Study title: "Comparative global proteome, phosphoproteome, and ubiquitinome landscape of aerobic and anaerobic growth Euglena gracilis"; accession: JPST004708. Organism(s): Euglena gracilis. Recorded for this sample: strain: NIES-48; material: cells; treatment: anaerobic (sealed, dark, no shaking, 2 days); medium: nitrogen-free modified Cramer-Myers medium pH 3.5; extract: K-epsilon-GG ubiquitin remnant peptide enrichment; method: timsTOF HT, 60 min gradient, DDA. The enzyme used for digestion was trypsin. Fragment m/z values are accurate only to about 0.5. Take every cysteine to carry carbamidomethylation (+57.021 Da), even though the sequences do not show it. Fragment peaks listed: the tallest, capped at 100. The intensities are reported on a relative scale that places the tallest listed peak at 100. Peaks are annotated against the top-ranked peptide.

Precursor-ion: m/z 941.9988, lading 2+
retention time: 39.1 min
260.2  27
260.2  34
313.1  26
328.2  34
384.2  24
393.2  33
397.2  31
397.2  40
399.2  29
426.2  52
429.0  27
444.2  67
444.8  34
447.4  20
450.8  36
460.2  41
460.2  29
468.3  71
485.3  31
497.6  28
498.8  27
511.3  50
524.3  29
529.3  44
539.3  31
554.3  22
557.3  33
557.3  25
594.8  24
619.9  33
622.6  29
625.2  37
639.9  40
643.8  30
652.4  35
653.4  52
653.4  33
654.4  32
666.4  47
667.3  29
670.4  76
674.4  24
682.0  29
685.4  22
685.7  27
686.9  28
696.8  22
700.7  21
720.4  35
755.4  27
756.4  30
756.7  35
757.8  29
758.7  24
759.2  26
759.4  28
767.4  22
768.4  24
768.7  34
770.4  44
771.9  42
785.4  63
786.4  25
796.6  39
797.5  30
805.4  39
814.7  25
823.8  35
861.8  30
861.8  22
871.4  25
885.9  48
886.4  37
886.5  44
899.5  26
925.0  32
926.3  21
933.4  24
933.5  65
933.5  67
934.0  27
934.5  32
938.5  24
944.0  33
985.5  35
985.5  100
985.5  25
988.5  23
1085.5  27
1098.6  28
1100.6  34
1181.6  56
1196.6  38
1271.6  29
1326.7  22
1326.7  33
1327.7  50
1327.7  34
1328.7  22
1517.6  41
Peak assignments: 260.2 = y2 +LK, 397.2 = y3 +H, 468.3 = y4 +A, 756.4 = y6 +QC, 985.5 = y8 +TQ, 1098.6 = y9 +L, 1326.7 = y11 +LD, 720.4 = y12++ +L, 444.2 = b4, 557.3 = b5 +L, 670.4 = b6 +L, 785.4 = b7 +D, 426.2 = b4-H2O, 539.3 = b5-H2O, 652.4 = b6-H2O, 653.4 = b6-NH3, 767.4 = b7-H2O, 768.4 = b7-NH3, 786.4 = b7 isotope
Candidate peptides: {"LTQTLLDLTQQCAHLK": 0.99}
Modified residues: only the fixed ones
Monoisotopic mass: 1881.9982 Da
Protein match: H/ACA ribonucleoprotein complex subunit 2 (Q4VG17)
Position in protein: 16-31